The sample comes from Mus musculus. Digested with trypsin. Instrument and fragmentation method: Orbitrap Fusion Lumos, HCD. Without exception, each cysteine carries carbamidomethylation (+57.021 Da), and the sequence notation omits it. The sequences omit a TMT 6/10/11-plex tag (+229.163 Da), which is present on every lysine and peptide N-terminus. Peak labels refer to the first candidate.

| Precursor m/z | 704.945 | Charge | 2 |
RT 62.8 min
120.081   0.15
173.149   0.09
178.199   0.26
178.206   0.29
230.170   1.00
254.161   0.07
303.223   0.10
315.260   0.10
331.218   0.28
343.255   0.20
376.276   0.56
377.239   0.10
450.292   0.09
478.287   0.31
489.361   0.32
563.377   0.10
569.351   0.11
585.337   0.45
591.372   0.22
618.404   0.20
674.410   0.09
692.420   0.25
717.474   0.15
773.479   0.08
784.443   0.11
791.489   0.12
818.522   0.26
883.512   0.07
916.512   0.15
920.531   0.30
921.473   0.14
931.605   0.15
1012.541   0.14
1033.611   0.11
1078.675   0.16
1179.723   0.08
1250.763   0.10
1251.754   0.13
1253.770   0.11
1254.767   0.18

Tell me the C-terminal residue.
Lysine, symbol K.

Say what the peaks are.
- y1, 376.276
- y2, 489.361
- y3, 618.404
- y4, 717.474
- y5, 818.522
- y6, 931.605
- y7, 1078.675
- b1, 331.218
- b2, 478.287
- b3, 591.372
- b4, 692.420
- b5, 791.489
- b6, 920.531
- b7, 1033.611
- b4-18, 674.410
- b5-18, 773.479
- a1, 303.223
- a2, 450.292
- a3, 563.377
- Imm-F, 120.081
- whole tag, 230.170

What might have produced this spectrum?
TFITVEIK (confident, 99%)

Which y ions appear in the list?
y1, y2, y3, y4, y5, y6 and y7.

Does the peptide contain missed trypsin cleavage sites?
Missed sites: 0.

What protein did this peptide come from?
Pregnancy zone protein (Pzp, Q61838), residues 99 to 106 (other genes whose proteins hold it: 1).

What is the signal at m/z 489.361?
The identity of the m/z 489.361 peak is y2: the last 2 residues (IK), charge 1+.